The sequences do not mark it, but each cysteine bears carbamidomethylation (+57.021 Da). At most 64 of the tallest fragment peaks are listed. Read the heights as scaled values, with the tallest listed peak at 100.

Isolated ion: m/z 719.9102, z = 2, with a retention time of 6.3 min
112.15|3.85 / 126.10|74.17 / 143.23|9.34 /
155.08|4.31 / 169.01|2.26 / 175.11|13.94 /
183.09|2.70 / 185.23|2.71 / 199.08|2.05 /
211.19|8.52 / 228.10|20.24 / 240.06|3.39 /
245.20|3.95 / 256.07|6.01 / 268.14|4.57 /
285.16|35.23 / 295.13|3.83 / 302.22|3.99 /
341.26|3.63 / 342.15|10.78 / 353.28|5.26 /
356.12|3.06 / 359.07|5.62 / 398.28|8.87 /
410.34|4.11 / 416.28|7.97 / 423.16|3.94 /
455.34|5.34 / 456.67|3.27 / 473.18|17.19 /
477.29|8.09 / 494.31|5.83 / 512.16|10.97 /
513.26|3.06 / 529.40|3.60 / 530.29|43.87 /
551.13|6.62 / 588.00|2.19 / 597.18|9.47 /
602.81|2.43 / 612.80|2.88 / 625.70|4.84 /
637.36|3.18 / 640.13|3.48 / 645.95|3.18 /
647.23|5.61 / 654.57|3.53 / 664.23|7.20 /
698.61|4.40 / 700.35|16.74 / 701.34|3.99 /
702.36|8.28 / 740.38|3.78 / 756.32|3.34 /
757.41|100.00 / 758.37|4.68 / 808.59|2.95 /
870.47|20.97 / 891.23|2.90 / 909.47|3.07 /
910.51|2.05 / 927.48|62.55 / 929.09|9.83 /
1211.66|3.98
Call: KVGIDVSQSPRPR - likely
Neutral mass: 1437.806 Da
Fragment matches: b3 = 285.16, b2 = 228.10, y1 = 175.11, y9-H2O++ = 512.16, b4 = 398.28, b2-NH3 = 211.19, b3-NH3 = 268.14, y3-H2O = 410.34, y11 = 1211.66, y6 = 740.38, y8-NH3 = 909.47, y8-NH3 13C = 910.51

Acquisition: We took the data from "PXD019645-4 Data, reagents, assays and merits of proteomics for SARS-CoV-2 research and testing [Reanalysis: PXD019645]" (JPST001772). Protease for the digest: trypsin. The spectra were recorded on Orbitrap Fusion Lumos. Fragments were measured at unit resolution, so match them within 0.5 m/z.